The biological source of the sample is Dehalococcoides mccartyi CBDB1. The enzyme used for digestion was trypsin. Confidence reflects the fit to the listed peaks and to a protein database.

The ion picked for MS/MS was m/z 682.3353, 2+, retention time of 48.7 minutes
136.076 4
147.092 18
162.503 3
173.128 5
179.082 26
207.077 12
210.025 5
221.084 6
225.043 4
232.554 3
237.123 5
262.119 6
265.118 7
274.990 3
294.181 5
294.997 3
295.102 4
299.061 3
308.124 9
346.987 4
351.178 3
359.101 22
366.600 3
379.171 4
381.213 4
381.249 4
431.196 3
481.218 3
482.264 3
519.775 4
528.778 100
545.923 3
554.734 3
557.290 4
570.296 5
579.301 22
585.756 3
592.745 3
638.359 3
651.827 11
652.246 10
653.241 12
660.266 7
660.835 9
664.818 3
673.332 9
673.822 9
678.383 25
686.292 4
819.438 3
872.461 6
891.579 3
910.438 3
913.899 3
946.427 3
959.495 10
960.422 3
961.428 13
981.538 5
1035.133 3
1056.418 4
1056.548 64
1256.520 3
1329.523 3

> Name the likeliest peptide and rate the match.
[+43.0058]-YTPSGHPVTSFK, 0.90

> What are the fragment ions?
ion	m/z
immonium Y	136.076
a1+	179.082
b1+	207.077
y2+	294.181
b2+	308.124
PSGH internal	379.171
y3+	381.213
y4+	482.264
y10-H2O++	519.775
y10++	528.778
y11-H2O++	570.296
y11++	579.301
precursor-H2O++	673.332
precursor-NH3++	673.822
y6+	678.383
b6+	686.292
y8+	872.461
y9+	959.495
y10+	1056.548

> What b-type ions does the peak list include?
b1, b2 and b6.

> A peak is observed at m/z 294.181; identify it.
m/z 294.181 corresponds to y2+, i.e. the last 2 residues (FK), charge 1+.

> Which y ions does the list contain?
y2, y3, y4, y6, y8, y9, y10 and y11.

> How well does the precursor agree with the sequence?
With a calculated m/z of 682.3357, the error comes to -0.6 ppm.